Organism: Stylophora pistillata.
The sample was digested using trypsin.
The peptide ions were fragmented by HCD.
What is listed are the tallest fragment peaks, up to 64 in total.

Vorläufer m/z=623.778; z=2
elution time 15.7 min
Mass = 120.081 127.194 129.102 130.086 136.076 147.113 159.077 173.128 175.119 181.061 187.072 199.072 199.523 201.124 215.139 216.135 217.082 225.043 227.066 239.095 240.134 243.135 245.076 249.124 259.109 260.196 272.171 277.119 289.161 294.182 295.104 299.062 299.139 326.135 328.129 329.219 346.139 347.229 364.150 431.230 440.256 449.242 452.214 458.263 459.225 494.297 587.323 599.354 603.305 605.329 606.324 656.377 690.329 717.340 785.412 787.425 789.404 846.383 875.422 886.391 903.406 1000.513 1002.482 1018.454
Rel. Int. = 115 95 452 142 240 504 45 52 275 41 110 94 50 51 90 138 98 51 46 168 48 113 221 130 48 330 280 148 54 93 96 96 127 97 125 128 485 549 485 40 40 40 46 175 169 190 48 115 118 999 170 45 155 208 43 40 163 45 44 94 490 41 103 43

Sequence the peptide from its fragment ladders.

Precursor record: m/z 623.778 | charge 2+ | neutral mass 1245.541 Da.

The y-ion series, read from the C-terminus, with a start of 19.018 (water plus a proton):
y1 175.119: +156.101 = R
y2 289.161: +114.042 = N
y4 603.305: +314.144 = tentatively Q + W, order unknown
y5 717.340: +114.035 = N
y6 846.383: +129.043 = E
y7 903.406: +57.023 = G
y8 1002.482: +99.076 = V
From the last y ion to the intact peptide (MH+): 244.07 = tentatively D + E, order unknown

Result: [gap 244.07]VGEN[gap 314.144]NR, incomplete where a mass is shown.

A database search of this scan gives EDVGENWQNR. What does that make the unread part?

ED weighs 244.070, for the gap of 244.07.
WQ weighs 314.138, for the gap of 314.144.
Total: 1245.537 Da calculated, 1245.541 Da from the precursor.

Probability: 99%
Fragment assignments: 903.406 is y7 | 175.119 is y1 | 245.076 is b2 | 717.340 is y5 | 603.305 is y4 | 1002.482 is y8 | 217.082 is a2 | 326.135 is b3-H2O | 886.391 is y7-NH3 | 289.161 is y2 | 227.066 is b2-H2O | 452.214 is y7++ | 846.383 is y6